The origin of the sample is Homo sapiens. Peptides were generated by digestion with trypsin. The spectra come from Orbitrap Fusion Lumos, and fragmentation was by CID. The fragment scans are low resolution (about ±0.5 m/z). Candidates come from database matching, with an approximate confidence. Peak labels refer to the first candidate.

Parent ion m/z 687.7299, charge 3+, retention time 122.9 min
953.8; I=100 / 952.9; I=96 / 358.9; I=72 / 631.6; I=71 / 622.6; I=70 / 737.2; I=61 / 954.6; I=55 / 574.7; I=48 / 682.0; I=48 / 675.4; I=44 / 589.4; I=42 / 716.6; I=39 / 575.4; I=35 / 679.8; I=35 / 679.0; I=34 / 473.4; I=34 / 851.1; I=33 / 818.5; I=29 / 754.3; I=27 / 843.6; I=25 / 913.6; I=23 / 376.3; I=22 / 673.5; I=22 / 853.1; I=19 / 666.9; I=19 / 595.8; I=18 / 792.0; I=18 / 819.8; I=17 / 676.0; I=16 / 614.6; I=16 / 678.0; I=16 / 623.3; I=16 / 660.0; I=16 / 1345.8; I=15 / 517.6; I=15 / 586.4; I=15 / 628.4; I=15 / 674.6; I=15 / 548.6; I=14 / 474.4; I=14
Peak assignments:
m/z 376.3: y1 +K(+229.16)
m/z 716.6: y4 +AIR
m/z 358.9: y4++
m/z 622.6: y9++
m/z 679.8: y10++ +D
m/z 737.2: y11++ +N
m/z 851.1: y13++ +LD
m/z 589.4: b3 +(+229.16)-MLD
m/z 818.5: b5 +ND
m/z 1345.8: b10
m/z 673.5: b10++
m/z 843.6: b13++ +AIR
m/z 628.4: y3-NH3
m/z 913.6: y6-NH3
m/z 682.0: prec-H2O+++
Peptide: (+229.16)-MLDNDSILVDAIRK(+229.16), very high, 99%
Modified residues: a TMT 6/10/11-plex tag on the N-terminus and a TMT 6/10/11-plex tag on K14; Formula: C84[13C]8H159N21[15N]2O27S; Monoisotopic mass: 2060.1706 Da; Bonds covered: 6 of 13; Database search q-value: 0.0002; Observed mass: 2060.168 Da; Order not fixed by the main ion series: L2-D3, S6-D10, A11-R13